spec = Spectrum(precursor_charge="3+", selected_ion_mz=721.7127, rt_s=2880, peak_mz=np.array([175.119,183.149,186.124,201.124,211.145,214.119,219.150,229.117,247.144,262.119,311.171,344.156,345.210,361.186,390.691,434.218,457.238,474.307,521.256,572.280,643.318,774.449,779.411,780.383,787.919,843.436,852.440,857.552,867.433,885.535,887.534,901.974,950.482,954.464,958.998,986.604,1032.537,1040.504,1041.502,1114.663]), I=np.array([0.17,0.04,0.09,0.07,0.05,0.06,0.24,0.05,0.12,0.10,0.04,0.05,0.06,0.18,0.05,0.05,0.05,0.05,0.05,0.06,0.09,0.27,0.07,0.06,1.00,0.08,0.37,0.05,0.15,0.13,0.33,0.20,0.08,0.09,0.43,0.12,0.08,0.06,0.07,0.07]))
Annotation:
m/z 175.12: y1
m/z 474.31: y4
m/z 787.92: y14++
m/z 852.44: y15++
m/z 959.00: y17++
m/z 1032.54: y18++
m/z 247.14: b2
m/z 361.19: b3
m/z 901.97: b16++
m/z 779.41: y14-NH3++
m/z 843.44: y15-H2O++
m/z 950.48: y17-NH3++
m/z 344.16: b3-NH3
m/z 572.28: b5-NH3
m/z 219.15: a2
m/z 186.12: internal-NV-CO
m/z 201.12: internal-IS
m/z 214.12: internal-NV
m/z 229.12: internal-VE
m/z 262.12: internal-FN
Suggested sequence: VFNVEPGFVATERNEISVR
Probability: 0.90
Molecular formula: C96H151N27O30
Precursor error: +2.0 ppm
Explained intensity: 65%
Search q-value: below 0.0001
Observed mass: 2162.116 Da

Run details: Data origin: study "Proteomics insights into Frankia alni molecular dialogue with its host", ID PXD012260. Taxonomy: Frankia alni ACN14a. Sample conditions: strain: ACN14a. The protein sample was treated with trypsin for digestion. Mass spectrometer used: Q Exactive.